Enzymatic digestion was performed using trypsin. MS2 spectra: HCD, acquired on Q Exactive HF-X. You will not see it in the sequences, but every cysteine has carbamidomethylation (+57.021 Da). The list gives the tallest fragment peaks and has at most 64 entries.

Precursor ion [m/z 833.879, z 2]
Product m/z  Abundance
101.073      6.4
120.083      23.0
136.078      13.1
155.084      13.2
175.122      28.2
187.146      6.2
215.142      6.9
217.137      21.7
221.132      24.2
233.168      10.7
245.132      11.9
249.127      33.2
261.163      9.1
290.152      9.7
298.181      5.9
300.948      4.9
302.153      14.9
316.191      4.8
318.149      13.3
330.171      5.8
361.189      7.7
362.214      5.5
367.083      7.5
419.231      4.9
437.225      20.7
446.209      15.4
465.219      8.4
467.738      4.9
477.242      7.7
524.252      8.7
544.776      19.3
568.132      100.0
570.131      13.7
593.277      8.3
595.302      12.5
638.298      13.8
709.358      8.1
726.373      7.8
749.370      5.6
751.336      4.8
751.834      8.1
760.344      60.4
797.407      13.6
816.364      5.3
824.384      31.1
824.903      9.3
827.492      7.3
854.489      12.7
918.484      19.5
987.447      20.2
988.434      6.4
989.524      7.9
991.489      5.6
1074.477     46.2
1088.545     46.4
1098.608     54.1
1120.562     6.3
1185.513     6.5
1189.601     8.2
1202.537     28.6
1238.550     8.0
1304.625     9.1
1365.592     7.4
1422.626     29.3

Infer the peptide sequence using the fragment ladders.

Precursor m/z 833.879, charge 2+, neutral mass 1665.743 Da.

The y series goes from the C-terminus, and its starting value is water plus a proton (19.018):
y1 175.122: +156.104 = R
y2 290.152: +115.030 = D
y3 361.189: +71.037 = A
y4 524.252: +163.063 = Y
y5 638.298: +114.046 = N
y6 824.384: +186.086 = W
y7 987.447: +163.063 = Y
y8 1074.477: +87.030 = S
y9 1202.537: +128.060 = Q
y10 1365.592: +163.055 = Y
y11 1422.626: +57.034 = G
From the end of the y ladder to the whole peptide (MH+): 244.12 = a gap consistent with F + P, or L/I + M

b series, reading in from the N-terminus, initial value a proton (1.007):
b2 245.132: +244.125 = a gap consistent with F + P, or L/I + M
b3 302.153: +57.021 = G
b4 465.219: +163.066 = Y
b5 593.277: +128.058 = Q

What the steps support is (244.125 Da)GYQSYWNYADR; they leave the rest open.

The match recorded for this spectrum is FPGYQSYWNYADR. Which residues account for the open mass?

Gap 244.125 -> FP (244.121)
Whole peptide: calculated 1665.721 Da, measured 1665.743.

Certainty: secure
Fragment ions: {"101.07": "Q immonium", "120.08": "F immonium", "136.08": "Y immonium", "175.12": "y1", "217.14": "a2", "245.13": "b2", "290.15": "y2", "302.15": "b3", "318.15": "int(PGY)", "361.19": "y3", "437.23": "a4", "446.21": "int(PGYQ)", "465.22": "b4", "524.25": "y4", "593.28": "b5", "638.30": "y5", "751.34": "y12-H2O²⁺", "751.83": "y12-NH3²⁺", "760.34": "y12²⁺", "824.38": "y6", "987.45": "y7", "1074.48": "y8", "1185.51": "y9-NH3", "1202.54": "y9", "1365.59": "y10", "1422.63": "y11"}